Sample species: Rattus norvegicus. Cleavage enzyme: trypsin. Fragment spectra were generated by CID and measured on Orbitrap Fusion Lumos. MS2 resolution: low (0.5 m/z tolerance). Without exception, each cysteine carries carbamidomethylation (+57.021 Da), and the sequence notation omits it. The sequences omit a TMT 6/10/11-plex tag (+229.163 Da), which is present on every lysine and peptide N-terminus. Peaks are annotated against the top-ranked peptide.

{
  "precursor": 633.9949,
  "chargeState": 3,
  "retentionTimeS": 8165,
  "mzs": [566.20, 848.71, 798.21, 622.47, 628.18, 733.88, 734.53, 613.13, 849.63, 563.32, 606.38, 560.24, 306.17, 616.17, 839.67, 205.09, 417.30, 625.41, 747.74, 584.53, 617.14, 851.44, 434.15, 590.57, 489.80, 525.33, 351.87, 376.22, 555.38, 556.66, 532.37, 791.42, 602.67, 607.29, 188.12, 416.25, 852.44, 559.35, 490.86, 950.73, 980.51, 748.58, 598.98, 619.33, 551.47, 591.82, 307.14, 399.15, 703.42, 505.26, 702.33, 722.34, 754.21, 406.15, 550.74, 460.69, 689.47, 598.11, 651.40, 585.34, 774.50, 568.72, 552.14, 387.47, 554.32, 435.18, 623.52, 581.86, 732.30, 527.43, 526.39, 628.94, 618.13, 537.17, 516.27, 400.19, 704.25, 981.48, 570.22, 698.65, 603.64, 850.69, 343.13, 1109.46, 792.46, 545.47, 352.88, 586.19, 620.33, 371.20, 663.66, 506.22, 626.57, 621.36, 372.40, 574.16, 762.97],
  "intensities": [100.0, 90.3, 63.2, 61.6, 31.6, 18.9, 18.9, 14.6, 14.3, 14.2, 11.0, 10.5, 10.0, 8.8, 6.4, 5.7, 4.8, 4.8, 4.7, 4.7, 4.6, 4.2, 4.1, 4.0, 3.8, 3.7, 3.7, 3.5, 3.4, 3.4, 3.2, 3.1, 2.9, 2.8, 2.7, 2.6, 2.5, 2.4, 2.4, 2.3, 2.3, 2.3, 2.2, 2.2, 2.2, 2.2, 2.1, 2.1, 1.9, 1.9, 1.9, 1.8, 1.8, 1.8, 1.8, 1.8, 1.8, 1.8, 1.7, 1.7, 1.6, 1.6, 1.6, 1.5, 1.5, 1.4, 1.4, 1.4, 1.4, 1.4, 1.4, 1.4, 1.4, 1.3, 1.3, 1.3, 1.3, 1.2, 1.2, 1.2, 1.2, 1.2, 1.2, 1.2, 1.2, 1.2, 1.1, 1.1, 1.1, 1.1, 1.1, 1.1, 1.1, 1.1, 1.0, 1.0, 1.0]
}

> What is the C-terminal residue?
W (tryptophan).

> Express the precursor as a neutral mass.
1898.963 Da, which is the difference m/z − 1.00728 multiplied by 3.

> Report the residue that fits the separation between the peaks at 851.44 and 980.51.
gap=129.07; residue=glutamate (E); residue mass=129.04

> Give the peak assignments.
{"y1": 205.09, "y2": 306.17, "y3-H2O": 416.25, "y3": 434.15, "y3 M+1": 435.18, "y6++": 525.33, "b7++": 555.38, "prec-H2O+++": 628.18, "b8++": 733.88, "y4": 791.42, "y4 M+1": 792.46, "b9++": 798.21, "b10++": 848.71, "b5": 851.44, "b5 M+1": 852.44, "b6": 980.51, "b6 M+1": 981.48}

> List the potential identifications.
VEYTEEEKQTW, very strong